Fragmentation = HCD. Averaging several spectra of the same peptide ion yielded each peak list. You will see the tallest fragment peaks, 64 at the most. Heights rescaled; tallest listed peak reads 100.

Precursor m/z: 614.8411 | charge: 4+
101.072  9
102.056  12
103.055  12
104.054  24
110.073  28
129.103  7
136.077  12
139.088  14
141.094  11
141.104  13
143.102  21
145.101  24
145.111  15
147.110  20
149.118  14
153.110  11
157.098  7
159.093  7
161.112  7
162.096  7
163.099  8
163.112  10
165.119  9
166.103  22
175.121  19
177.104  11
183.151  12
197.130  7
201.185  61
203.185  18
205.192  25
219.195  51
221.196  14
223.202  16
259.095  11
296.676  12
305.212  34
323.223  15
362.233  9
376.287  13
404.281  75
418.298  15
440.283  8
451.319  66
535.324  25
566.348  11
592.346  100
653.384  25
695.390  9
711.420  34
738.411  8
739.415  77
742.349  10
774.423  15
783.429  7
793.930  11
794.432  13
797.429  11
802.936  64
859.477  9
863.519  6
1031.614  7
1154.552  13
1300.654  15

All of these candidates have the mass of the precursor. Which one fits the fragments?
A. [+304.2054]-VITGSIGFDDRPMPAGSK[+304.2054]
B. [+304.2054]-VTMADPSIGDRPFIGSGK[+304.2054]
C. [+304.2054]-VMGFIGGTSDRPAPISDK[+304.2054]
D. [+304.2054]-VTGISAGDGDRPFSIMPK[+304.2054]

Candidate C.

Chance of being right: 99%
Fragment matches:
- 451.319: y1 +K[+304.2054]
- 566.348: y2 +D
- 653.384: y3 +S
- 863.519: y5 +PI
- 1031.614: y7 +PA
- 695.390: y10++ +SDR
- 774.423: y12++ +GT
- 802.936: y13++ +G
- 859.477: y14++ +I
- 404.281: b1 +[+304.2054]-V
- 535.324: b2 +M
- 592.346: b3 +G
- 739.415: b4 +F
- 797.429: b13++
- 793.930: y13-H2O++
- 376.287: a1
- 711.420: a4
- 104.054: immonium M
- 305.212: whole tag
- 794.432: y13-H2O++ isotope